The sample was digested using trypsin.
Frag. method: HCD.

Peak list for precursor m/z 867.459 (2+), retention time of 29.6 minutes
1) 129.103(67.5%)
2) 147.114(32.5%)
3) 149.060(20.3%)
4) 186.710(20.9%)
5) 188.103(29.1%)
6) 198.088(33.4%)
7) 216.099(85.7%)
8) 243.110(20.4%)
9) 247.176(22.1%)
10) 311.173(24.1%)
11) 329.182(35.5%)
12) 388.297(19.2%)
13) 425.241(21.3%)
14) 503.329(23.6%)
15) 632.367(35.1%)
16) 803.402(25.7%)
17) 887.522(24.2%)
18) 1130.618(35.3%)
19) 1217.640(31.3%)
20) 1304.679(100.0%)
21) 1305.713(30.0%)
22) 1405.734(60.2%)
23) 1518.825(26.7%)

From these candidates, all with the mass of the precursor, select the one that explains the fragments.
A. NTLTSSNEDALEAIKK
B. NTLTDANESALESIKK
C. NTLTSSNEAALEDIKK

C

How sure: highly likely
Interpreted peaks: 129.103 -> y1-H2O+; 147.114 -> y1+; 188.103 -> a2+; 198.088 -> b2-H2O+; 216.099 -> b2+; 311.173 -> b3-H2O+; 329.182 -> b3+; 388.297 -> y3+; 503.329 -> y4+; 632.367 -> y5+; 887.522 -> y8+; 1130.618 -> y10+; 1217.640 -> y11+; 1304.679 -> y12+; 1405.734 -> y13+; 1518.825 -> y14+